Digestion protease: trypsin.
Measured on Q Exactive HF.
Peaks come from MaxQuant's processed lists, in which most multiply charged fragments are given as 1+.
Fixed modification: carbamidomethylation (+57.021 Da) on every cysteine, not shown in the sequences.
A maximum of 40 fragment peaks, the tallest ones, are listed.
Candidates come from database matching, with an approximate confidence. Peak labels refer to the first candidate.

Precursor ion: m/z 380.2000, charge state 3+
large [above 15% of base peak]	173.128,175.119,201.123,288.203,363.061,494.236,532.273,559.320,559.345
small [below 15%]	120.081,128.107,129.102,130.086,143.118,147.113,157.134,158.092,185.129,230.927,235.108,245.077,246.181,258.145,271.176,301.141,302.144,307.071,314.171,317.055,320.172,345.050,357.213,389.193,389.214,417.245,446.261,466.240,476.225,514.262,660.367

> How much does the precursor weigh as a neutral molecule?
Taking the proton mass 1.00728 off the m/z and then multiplying by 3 gives 1137.578 Da.

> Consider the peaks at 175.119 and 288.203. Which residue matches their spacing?
The residue matching the gap of 113.084 is leucine or isoleucine (L/I), residue mass 113.084.

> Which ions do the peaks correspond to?
y1 +R at 175.119; y2 +L at 288.203; y3 +E at 417.245; y4 +D at 532.273; b2 +RY at 320.172; b4 +SS at 494.236; y1-NH3 at 158.092; y2-NH3 at 271.176; y4-H2O at 514.262; b3-H2O at 389.193; b4-H2O at 476.225; a4 at 466.240

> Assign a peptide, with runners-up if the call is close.
RYSSLDELR (0.99)

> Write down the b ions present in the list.
b2 and b4.